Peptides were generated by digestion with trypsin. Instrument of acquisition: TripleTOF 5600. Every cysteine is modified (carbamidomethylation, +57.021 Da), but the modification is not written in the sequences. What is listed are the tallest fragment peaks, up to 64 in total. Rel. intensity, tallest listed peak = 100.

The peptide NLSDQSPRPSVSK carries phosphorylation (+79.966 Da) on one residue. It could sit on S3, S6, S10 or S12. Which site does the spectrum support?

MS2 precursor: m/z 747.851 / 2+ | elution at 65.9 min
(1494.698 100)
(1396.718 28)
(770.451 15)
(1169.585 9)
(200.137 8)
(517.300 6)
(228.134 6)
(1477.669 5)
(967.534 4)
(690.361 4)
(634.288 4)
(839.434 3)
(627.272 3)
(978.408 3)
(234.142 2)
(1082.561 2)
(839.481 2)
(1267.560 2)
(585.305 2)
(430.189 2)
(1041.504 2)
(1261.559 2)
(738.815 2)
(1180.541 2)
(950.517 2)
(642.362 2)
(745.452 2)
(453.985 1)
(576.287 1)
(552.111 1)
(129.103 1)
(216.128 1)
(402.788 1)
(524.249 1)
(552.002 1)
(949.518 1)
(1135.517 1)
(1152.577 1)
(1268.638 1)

S6, not S3, is consistent with b_4 at 430.189 and y_10 at 1180.541. The signal assigned to y_5 at 517.300, y_7 at 770.451 and b_8 at 978.408 is compatible with S6 and not with S10. It is S6, and not S12, that fits y_5 at 517.300, y_7 at 770.451 and b_8 at 978.408. S6 is the site: NLSDQS[Phospho]PRPSVSK.

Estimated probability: 0.99
Fragment ions: parent 1494.698 | y_7 770.451 | y_11-H3PO4 1169.585 | a_2 200.137 | y_5 517.300 | b_2 228.134 | y_9-H3PO4 967.534 | y_11 2+ 634.288 | b_6-H3PO4 627.272 | b_8 978.408 | y_2 234.142 | y_10-H3PO4 1082.561 | y_8-H3PO4 839.481 | y_11 1267.560 | y_11-H3PO4 2+ 585.305 | b_4 430.189 | b_11 1261.559 | y_10 1180.541 | y_1-H2O 129.103 | y_9-H2O 2+ 524.249